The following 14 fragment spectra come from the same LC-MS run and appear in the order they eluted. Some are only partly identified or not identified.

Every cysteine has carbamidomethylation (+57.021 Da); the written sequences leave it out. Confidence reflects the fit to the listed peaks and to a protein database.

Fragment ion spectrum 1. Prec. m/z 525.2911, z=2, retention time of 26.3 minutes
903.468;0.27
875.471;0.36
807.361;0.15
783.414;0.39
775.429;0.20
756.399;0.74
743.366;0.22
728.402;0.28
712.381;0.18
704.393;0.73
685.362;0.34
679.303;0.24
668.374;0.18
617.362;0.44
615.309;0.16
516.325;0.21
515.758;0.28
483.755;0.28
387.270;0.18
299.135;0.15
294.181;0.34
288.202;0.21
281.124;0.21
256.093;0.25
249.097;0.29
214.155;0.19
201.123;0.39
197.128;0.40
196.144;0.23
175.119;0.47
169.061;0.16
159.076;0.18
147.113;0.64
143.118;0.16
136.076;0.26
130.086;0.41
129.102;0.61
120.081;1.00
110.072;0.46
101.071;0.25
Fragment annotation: y_1 +K 147.113, y_2 +F 294.181, b_6 685.362, b_7 +A 756.399, b_8 +F 903.468, y_1-H2O 129.102, y_1-NH3 130.086, a_7 728.402, a_8 875.471, immonium Q 101.071, immonium F 120.081
Candidate sequences:
  RQEISAAFK 0.60
Neutral mass: 1048.568 Da

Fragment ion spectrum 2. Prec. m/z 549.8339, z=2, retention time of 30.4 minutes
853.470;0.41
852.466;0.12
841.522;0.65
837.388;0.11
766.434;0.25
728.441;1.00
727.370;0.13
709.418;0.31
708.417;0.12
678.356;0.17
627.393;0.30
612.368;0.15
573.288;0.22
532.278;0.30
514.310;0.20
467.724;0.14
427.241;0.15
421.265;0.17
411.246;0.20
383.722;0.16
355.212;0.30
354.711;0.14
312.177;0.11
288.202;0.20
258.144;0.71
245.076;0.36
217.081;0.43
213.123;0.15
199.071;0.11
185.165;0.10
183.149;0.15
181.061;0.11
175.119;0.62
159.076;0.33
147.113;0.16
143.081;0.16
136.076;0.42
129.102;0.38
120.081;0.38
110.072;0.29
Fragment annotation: y_1 +K 147.113, y_4 +NRP 514.310, y_5 +L 627.393, y_6 +T 728.441, y_7 +I 841.522, y_7²⁺ 421.265, b_2 +TG 159.076, b_3 +V 258.144, y_1-H2O 129.102
Candidate sequences:
  TGVITLNRPK 0.99
Precursor error: -2.2 ppm; Share of listed intensity explained: 36%; Neutral mass: 1097.653 Da; Cleavage: one end was not made by the enzyme; Residues the ladder does not order: T1-G2, N7-P9

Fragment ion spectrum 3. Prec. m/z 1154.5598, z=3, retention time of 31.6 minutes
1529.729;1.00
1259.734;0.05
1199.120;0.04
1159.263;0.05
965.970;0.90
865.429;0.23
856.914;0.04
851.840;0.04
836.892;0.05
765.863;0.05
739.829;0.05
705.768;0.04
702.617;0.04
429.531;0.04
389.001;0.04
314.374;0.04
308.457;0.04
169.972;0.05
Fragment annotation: y_17²⁺ 965.970, b_17 1529.729
Candidate sequences:
  EGLTGTGTGPSRAEAGSGGPGFTFTFRSPEEVFR at M+2 0.60
Neutral mass: 3460.658 Da (M+2 peak)

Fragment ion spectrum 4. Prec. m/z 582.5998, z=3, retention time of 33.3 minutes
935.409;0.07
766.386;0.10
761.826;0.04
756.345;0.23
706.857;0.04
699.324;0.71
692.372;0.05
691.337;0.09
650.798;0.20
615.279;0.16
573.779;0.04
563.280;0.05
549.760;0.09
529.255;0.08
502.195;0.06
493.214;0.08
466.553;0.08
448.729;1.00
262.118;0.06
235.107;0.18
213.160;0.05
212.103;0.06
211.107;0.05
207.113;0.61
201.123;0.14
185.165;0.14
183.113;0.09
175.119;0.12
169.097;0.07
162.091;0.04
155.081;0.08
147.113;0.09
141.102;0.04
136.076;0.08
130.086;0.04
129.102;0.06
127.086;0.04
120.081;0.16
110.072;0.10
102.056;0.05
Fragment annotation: y_1 +R 175.119, y_4 +PPC 529.255, y_7²⁺ +PNR 448.729, y_9²⁺ +SD 549.760, y_10²⁺ +M 615.279, y_11²⁺ +A 650.798, y_12²⁺ +P 699.324, y_12³⁺ 466.553, y_13²⁺ +N 756.345, b_2 +SF 235.107, a_2 207.113, internal PA-CO 141.102, internal PA 169.097, internal NP 212.103, internal FN 262.118, internal PAMSD 502.195, immonium F 120.081
Candidate sequences:
  SFNPAMSDPNRPPCR 0.99
Precursor error: +0.1 ppm; Share of listed intensity explained: 70%; Neutral mass: 1744.778 Da; Cleavage: one end was not made by the enzyme; Residues the ladder does not order: S1-F2, S7-D8, P9-R11, P12-C14

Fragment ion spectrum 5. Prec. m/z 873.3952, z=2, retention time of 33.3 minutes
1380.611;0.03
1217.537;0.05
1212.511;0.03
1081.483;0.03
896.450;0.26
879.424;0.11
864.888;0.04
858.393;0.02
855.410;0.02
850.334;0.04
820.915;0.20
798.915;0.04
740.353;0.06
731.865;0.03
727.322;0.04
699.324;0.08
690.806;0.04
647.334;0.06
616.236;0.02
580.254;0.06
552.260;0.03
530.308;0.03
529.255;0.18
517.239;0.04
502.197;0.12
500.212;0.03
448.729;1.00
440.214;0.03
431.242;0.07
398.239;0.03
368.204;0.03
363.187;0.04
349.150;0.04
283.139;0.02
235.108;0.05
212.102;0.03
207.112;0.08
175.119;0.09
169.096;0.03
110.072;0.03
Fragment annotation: y_1 +R 175.119, y_4 +PPC 529.255, y_7 +PNR 896.450, y_7²⁺ 448.729, y_12²⁺ 699.324, b_2 +SF 235.108, b_3 +N 349.150, b_5 +PA 517.239, b_8 +MSD 850.334, b_11 +PNR 1217.537, y_7-NH3 879.424, y_7-NH3²⁺ 440.214, y_9-NH3 1081.483, y_12-NH3 1380.611, y_12-NH3²⁺ 690.806, b_5-NH3 500.212, a_2 207.112, p-NH3²⁺ 864.888, internal PA 169.096, internal NP 212.102, internal NPA 283.139, internal PNR 368.204, internal PAMSD 502.197
Candidate sequences:
  SFNPAMSDPNRPPCR 0.90
Precursor error: -0.9 ppm; Share of listed intensity explained: 75%; Neutral mass: 1744.776 Da; Cleavage: one end was not made by the enzyme; Residues the ladder does not order: S1-F2, P4-A5, M6-D8, P9-R11, P12-C14

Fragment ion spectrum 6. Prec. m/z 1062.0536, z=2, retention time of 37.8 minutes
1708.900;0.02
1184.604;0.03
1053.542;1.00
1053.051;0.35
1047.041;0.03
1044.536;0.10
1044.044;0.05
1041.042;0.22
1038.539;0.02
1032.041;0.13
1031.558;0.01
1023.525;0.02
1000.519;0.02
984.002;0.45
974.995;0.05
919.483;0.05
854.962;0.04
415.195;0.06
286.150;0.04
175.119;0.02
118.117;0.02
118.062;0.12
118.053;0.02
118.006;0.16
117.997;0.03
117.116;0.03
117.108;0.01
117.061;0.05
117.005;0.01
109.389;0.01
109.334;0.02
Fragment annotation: y_1 +R 175.119, y_10 1000.519, y_12 +P[Oxidation]A 1184.604, y_17 1708.900, y_17²⁺ 854.962, y_18²⁺ +E 919.483, y_19²⁺ +E 984.002, b_2 +RE 286.150, b_3 +E 415.195, b_19²⁺ 974.995, p-H2O²⁺ 1053.051, p-NH3²⁺ 1053.542
Candidate sequences:
  REEAPSLRP[Oxidation]APPPISGGGYR 0.35
Neutral mass: 2122.093 Da

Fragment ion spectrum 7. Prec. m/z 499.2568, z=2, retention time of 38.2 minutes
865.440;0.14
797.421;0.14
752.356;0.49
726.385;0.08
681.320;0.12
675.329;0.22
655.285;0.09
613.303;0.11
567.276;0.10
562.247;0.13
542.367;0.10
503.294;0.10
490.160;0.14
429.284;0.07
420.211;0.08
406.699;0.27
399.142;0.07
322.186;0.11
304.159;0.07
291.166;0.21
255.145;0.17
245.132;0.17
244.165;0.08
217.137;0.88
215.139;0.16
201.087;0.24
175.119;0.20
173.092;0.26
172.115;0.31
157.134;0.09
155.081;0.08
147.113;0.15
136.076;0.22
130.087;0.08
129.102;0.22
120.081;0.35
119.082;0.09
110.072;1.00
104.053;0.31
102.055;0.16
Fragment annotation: y_1 +K 147.113, y_5 613.303, y_6 +L 726.385, y_7 +A 797.421, b_2 +AE 201.087, y_1-H2O 129.102, y_1-NH3 130.087, a_2 173.092, immonium E 102.055, immonium M 104.053, immonium Y 136.076
Candidate sequences:
  AEALYTAMK 0.85
Precursor error: +4.0 ppm; Share of listed intensity explained: 24%; Neutral mass: 996.499 Da; Cleavage: one end was not made by the enzyme; Residues the ladder does not order: A1-E2, Y5-M8

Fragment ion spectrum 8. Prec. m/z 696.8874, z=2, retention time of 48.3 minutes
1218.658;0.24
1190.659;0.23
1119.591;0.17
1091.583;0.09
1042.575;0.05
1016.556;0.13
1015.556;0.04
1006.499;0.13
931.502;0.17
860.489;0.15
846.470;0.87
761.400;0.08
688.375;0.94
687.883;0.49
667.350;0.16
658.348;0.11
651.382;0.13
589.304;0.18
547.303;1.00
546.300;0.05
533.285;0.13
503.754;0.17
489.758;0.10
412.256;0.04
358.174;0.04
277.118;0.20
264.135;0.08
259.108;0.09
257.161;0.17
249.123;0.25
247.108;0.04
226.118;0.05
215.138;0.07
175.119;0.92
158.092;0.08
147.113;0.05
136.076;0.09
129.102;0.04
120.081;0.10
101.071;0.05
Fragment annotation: y_1 +R 175.119, y_4 +CIV 547.303, y_6 +VD 761.400, y_8 +GI 931.502, b_7 846.470, b_8 +C 1006.499, b_8²⁺ 503.754, b_9 +I 1119.591, b_10 +V 1218.658, y_1-NH3 158.092, y_2-NH3 257.161, a_1 101.071, a_2 264.135, a_10 1190.659, p-H2O²⁺ 687.883, p-NH3²⁺ 688.375, immonium Y 136.076
Candidate sequences:
  QYK[Trimethyl]GIVDCIVR 0.80
Neutral mass: 1391.760 Da

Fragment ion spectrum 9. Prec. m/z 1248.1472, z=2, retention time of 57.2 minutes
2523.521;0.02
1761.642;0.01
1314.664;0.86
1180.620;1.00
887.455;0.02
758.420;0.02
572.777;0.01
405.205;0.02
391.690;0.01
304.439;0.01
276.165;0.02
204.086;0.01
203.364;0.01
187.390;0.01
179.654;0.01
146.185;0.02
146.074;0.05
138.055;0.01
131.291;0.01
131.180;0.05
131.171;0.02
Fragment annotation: none made
Candidate sequences: unidentified
Neutral mass: 2494.280 Da

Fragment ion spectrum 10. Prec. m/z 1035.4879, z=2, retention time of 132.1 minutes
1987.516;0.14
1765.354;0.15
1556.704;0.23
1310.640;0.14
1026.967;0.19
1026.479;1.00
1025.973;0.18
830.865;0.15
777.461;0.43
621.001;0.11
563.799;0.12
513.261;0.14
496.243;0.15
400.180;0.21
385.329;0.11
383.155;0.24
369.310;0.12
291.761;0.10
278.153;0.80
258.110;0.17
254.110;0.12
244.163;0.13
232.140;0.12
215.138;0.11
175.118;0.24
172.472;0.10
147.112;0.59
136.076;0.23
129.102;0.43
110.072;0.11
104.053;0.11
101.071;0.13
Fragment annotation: y_1 +K 147.112, y_2 +M 278.153, y_10 1310.640, y_12 +MD 1556.704, b_2 +QE 258.110, b_4 +AA 400.180, b_5 +I 513.261, y_1-H2O 129.102, b_4-NH3 383.155, b_5-NH3 496.243, b_14-H2O²⁺ 830.865, a_1 101.071, p-H2O²⁺ 1025.973, p-NH3²⁺ 1026.479, immonium M 104.053, immonium Y 136.076
Candidate sequences:
  QEAAIMDYNRDIEEIMK at M+1 0.90
Share of listed intensity explained: 67%; Neutral mass: 2068.961 Da (M+1 peak); Residues the ladder does not order: Q1-E2, M6-D7, Y8-I15

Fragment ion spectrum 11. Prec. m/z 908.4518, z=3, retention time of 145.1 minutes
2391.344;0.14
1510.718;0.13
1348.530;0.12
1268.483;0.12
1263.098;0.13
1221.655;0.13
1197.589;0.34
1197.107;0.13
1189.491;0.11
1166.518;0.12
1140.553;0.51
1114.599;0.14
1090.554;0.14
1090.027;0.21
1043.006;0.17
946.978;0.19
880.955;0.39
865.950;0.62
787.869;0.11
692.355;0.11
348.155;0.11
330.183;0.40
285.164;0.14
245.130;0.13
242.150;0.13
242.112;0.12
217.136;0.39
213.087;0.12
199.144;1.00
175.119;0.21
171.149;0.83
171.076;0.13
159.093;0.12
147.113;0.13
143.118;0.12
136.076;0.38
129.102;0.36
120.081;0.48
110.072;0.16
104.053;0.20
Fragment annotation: y_1 +K 147.113, y_9 1114.599, y_12 +CHV 1510.718, y_16²⁺ 946.978, y_19²⁺ +GDN 1090.027, y_20²⁺ +T 1140.553, y_21²⁺ +I 1197.107, b_2 +VV 199.144, b_3 +M 330.183, y_1-H2O 129.102, a_2 171.149, internal MI-CO 217.136, internal MI 245.130, immonium M 104.053, immonium H 110.072, immonium F 120.081
Candidate sequences:
  VVMITGDNPLTACHVAQELHFIEK at M+1 0.25
Neutral mass: 2722.334 Da (M+1 peak)

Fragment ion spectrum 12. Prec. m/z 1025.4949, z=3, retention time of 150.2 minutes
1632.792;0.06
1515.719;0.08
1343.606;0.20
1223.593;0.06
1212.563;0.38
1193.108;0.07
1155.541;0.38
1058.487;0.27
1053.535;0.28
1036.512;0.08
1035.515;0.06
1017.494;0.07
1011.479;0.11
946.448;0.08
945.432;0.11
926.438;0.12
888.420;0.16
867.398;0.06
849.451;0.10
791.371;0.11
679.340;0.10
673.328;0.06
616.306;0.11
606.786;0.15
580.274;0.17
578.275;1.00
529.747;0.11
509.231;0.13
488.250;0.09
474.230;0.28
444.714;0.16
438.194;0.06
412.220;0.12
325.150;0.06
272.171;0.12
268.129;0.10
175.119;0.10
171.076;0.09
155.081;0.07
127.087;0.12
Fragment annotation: y_1 +R 175.119, y_4 +P[Oxidation]GE 474.230, y_7 +P[Oxidation]GF 791.371, y_8 +P 888.420, y_8²⁺ 444.714, y_9 +G 945.432, y_10 +P[Oxidation] 1058.487, y_10²⁺ 529.747, y_11 +P 1155.541, y_11²⁺ 578.275, y_12 +G 1212.563, y_12²⁺ 606.786, y_13 +M 1343.606, y_19²⁺ 926.438, y_21²⁺ +P[Oxidation]G 1011.479, b_5 488.250, b_6 +Q 616.306, b_7 +G 673.328, b_11 1053.535, b_13 +P[Oxidation]G 1223.593, b_18 1632.792, b_11-H2O 1035.515, b_11-NH3 1036.512, internal GP-CO 127.087, internal GP 155.081, internal P[Oxidation]G 171.076, internal GPP[Oxidation] 268.129, internal GPP[Oxidation]G 325.150, internal P[Oxidation]GIQ 412.220, internal P[Oxidation]GP[Oxidation]PG 438.194, internal P[Oxidation]GP[Oxidation]PGA 509.231
Candidate sequences:
  GFP[Oxidation]GIQGPP[Oxidation]GLP[Oxidation]GP[Oxidation]PGAAVMGPP[Oxidation]GPP[Oxidation]GFP[Oxidation]GER 0.40
Neutral mass: 3073.463 Da

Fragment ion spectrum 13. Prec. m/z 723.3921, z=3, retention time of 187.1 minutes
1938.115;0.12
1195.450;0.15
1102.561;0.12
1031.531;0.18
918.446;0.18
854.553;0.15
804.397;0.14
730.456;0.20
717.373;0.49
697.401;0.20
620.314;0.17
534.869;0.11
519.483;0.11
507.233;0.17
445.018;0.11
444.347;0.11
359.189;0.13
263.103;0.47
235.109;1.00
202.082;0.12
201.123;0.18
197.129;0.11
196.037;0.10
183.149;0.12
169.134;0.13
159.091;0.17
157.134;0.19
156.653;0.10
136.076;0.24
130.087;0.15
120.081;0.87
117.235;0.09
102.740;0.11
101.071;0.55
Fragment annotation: none made
Candidate sequences: no reliable match
Neutral mass: 2167.154 Da

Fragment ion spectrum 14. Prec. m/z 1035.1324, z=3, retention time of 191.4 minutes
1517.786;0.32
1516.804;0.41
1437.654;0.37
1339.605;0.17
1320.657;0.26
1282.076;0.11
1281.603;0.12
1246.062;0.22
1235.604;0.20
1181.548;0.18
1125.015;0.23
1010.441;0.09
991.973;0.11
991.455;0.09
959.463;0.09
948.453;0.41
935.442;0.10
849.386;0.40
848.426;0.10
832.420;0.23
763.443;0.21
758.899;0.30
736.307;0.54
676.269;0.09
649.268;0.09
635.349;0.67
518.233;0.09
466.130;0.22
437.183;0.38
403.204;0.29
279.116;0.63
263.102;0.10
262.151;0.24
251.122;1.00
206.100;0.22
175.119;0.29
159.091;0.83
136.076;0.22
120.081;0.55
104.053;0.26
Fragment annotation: y_1 +R 175.119, y_3 +NN 403.204, y_4 +D 518.233, y_5 +M 649.268, y_6 +S 736.307, y_7 +L 849.386, y_8 +V 948.453, y_11 +TSV 1235.604, y_13 +SD 1437.654, y_20²⁺ 1125.015, y_21²⁺ +L 1181.548, y_22²⁺ +E 1246.062, y_23²⁺ +A 1281.603, b_2 +MF 279.116, a_2 251.122, internal FD 263.102, immonium M 104.053, immonium F 120.081
Candidate sequences:
  MFFDAELSQMQTHVSDTSVVLSMDNNR at M+1 0.75
Neutral mass: 3102.375 Da (M+1 peak)

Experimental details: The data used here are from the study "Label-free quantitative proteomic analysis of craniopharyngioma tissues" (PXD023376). The sample is from Homo sapiens. Conditions of this sample: material: tumor tissue; clinical group: adamantinomatous craniopharyngioma. Protein digestion was performed with trypsin. Measured on Q Exactive Plus (HCD).